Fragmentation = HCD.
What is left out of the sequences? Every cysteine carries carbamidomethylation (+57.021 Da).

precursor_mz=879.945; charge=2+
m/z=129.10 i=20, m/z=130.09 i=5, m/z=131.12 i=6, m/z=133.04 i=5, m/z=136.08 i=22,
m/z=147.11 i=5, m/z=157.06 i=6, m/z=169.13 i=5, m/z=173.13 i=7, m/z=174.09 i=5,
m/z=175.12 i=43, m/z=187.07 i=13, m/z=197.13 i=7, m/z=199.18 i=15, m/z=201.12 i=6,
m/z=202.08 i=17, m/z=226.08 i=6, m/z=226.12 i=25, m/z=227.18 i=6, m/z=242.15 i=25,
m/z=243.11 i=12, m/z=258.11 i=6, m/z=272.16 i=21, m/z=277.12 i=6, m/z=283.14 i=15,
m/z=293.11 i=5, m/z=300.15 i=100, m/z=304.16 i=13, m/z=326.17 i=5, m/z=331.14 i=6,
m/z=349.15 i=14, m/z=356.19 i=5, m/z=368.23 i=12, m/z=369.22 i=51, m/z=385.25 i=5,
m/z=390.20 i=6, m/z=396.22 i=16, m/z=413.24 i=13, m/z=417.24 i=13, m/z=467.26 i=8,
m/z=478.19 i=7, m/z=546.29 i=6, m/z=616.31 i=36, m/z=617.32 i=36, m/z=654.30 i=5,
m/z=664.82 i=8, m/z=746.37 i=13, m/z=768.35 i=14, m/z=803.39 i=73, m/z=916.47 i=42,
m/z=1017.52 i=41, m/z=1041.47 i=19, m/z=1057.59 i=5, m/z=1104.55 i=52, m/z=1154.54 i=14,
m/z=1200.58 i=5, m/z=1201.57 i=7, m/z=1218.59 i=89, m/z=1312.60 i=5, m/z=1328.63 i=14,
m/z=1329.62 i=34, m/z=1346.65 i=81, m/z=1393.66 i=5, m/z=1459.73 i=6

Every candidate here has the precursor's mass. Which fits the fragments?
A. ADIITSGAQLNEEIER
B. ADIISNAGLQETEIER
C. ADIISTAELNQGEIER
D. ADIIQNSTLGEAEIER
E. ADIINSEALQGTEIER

Answer: D (ADIIQNSTLGEAEIER). b and y ions that find a matching peak: 9 for A, 10 for B, 9 for C, 16 for D and 9 for E.

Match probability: 99%
Fragment matches:
300.15	b3+
1218.59	y11+
1346.65	y12+
803.39	y7+
1104.55	y10+
175.12	y1+
916.47	y8+
1017.52	y9+
617.32	y5+
1329.62	y12-NH3+
242.15	int(IQ)
272.16	a3+
202.08	int(NS)
199.18	int(II-CO)
1328.63	y12-H2O+
187.07	b2+
304.16	y2+
413.24	b4+
746.37	y6+
417.24	y3+
243.11	int(QN)
664.82	y12-H2O++
1201.57	y11-NH3+
546.29	y4+
227.18	int(II)
1459.73	y13+
258.11	int(GEA)
385.25	a4+
174.09	int(NS-CO)
356.19	int(IQN)
1200.58	y11-H2O+